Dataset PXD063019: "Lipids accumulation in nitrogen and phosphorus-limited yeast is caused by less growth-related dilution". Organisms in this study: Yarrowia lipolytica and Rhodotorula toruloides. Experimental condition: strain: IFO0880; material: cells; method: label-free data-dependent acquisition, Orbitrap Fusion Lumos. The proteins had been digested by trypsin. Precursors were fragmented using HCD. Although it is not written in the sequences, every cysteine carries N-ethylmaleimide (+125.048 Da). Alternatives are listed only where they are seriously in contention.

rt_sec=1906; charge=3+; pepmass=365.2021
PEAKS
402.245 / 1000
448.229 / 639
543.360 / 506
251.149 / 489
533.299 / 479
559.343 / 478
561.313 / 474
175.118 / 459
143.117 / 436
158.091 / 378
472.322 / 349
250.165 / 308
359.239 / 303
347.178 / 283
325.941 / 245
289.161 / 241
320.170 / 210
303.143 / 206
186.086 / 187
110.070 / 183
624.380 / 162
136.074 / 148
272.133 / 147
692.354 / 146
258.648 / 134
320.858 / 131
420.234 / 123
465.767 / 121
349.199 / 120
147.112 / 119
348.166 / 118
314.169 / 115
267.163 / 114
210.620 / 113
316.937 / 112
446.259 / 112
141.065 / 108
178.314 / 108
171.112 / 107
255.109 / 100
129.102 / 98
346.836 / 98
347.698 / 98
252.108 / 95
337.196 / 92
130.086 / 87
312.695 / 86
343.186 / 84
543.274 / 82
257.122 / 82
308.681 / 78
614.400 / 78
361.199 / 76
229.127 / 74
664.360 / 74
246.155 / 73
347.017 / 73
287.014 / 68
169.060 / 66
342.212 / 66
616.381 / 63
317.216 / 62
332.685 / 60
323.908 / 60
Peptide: YRQLMLNR
Chance of being right: 99%
Mods: none
Formula: C47H80N16O12S
Precursor error: -1.6 ppm
Cleavages seen: 7 of 7
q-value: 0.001
Measured neutral mass: 1092.584 Da
Labelled peaks: 175.118: y1; 289.161: y2; 402.245: y3; 465.767: y7 2+; 320.170: b2; 448.229: b3; 561.313: b4; 692.354: b5; 158.091: y1-NH3; 272.133: y2-NH3; 303.143: b2-NH3; 420.234: a3; 664.360: a5; 136.074: Y immonium